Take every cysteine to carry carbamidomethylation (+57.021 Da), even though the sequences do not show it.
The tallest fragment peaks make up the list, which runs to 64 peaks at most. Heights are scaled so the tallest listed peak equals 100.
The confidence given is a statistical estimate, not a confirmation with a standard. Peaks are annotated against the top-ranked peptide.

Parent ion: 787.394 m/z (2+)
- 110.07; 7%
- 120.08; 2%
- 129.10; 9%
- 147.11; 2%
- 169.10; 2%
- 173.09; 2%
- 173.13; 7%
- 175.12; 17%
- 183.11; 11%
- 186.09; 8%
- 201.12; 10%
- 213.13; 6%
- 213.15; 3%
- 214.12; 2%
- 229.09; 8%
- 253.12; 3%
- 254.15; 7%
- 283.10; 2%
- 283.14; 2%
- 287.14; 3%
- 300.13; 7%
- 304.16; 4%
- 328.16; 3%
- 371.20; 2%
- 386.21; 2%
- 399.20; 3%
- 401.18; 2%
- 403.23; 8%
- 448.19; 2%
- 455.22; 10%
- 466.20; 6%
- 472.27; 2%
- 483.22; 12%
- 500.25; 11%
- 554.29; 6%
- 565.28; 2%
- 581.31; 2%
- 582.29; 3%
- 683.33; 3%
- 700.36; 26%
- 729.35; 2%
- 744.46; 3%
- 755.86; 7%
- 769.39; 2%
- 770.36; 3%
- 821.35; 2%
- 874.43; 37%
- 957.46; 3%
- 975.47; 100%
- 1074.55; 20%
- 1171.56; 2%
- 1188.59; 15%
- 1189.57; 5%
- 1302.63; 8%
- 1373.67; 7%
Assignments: 175.12 y1, 304.16 y2, 403.23 y3, 975.47 y9, 1074.55 y10, 1188.59 y11, 1302.63 y12, 1373.67 y13, 201.12 b2, 386.21 b4, 500.25 b5, 700.36 b7, 874.43 b9, 1171.56 b12, 287.14 y2-NH3, 957.46 y9-H2O, 729.35 y14-NH3^2, 183.11 b2-H2O, 254.15 b3-H2O, 483.22 b5-NH3, 581.31 b6-H2O, 582.29 b6-NH3, 683.33 b7-NH3, 769.39 b8-H2O, 770.36 b8-NH3, 173.13 a2, 169.10 internal-PA, 173.09 internal-TA, 186.09 internal-AN, 214.12 internal-NV, 229.09 internal-NN, 300.13 internal-ANN, 328.16 internal-NNV, 399.20 internal-ANNV, 401.18 internal-TANN
Putative IDs: {"VTANNVTSSPAEVER": 0.99}
Elemental formula: C64H108N20O26
Matched intensity: 81%
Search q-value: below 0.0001
Precursor neutral mass: 1572.773 Da
Order taken from the database: V1-T2, P10-E12

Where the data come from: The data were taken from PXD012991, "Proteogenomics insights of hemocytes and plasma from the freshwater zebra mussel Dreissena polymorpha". Sampled organism(s): Dreissena polymorpha. The protease here was trypsin. The mass spectrometer used for acquisition was Q Exactive.